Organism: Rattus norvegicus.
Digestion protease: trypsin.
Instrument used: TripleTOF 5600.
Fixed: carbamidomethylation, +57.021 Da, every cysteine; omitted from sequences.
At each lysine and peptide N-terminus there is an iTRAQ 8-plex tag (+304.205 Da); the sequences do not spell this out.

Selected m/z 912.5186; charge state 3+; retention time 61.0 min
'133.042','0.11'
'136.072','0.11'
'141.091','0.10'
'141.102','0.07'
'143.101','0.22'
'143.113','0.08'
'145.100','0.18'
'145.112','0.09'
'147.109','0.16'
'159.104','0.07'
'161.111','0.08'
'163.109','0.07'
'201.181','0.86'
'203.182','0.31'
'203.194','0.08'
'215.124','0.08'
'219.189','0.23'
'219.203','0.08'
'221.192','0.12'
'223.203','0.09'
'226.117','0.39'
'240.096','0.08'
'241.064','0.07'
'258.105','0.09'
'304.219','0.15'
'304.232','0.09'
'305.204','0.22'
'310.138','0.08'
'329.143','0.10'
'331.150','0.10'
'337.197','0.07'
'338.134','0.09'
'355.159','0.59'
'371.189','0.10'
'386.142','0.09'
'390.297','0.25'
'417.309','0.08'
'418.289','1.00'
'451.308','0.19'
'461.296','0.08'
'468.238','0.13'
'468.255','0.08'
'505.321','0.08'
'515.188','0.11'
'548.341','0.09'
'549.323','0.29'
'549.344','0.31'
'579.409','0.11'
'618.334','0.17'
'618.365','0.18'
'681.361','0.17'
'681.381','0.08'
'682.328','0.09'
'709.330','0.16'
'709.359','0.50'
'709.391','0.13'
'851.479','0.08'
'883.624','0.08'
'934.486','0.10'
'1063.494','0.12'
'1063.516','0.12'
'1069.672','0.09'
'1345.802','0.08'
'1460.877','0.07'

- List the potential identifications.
  LMCPQEIVDYIADKK 99%

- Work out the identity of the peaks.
  y(2) 883.62 | y(4) 1069.67 | y(7) 1460.88 | b(1) 418.29 | b(2) 549.34 | b(3) 709.36 | b(5) 934.49 | b(6) 1063.52 | a(1) 390.30 | a(3) 681.38 | internal PQE 355.16 | immonium C(cam) 133.04